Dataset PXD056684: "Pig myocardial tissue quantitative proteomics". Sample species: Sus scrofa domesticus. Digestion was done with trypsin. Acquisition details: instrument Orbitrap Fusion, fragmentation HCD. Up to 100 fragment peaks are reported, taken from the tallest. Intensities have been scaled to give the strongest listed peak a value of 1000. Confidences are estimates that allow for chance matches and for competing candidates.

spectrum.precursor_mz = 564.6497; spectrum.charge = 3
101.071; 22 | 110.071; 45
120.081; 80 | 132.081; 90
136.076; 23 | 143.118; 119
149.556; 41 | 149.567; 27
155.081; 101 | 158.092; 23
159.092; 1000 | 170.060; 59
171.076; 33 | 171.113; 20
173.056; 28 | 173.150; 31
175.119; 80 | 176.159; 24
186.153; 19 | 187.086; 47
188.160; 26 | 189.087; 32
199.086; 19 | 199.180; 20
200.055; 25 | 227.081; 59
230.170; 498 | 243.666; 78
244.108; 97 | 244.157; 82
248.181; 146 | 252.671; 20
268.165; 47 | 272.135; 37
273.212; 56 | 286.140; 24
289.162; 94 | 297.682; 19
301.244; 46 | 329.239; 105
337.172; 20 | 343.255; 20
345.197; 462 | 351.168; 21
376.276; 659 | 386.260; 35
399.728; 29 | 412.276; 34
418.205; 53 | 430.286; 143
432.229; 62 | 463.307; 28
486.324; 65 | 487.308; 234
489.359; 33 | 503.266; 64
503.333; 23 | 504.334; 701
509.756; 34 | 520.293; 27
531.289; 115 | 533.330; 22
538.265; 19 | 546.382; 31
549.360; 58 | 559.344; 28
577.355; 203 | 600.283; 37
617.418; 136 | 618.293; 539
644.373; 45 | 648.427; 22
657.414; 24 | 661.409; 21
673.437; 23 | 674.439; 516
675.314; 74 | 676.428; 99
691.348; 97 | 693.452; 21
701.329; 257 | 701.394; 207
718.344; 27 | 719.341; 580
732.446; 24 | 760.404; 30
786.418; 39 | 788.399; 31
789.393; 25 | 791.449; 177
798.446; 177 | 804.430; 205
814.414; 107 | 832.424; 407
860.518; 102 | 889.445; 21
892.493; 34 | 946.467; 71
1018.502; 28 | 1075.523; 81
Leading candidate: (tmt)-N(deam)SADTLWGIQK(tmt), 99%
Formula: C70[13C]8H124N16[15N]2O23
Monoisotopic mass: 1690.9296 Da
Explained intensity: 66%
Backbone bonds with an ion: 10 of 10
Stretches of unproven order: none
Annotation: y1 at 376.276; y2 at 504.334; y2^2+ at 252.671; y3 at 617.418; y4 at 674.439; y5 at 860.518; y6^2+ at 487.308; b1 at 345.197; b2 at 432.229; b3 at 503.266; b4 at 618.293; b5 at 719.341; b6 at 832.424; b7 at 1018.502; b8 at 1075.523; y2-18 at 486.324; y2-17^2+ at 244.157; y4-17 at 657.414; b4-18 at 600.283; b5-18 at 701.329; b6-18 at 814.414; a5 at 691.348; a6 at 804.430; int(GI-28) at 143.118; int(GI) at 171.113; int(WG) at 244.108; immonium Q at 101.071; immonium W at 159.092; intact tag at 230.170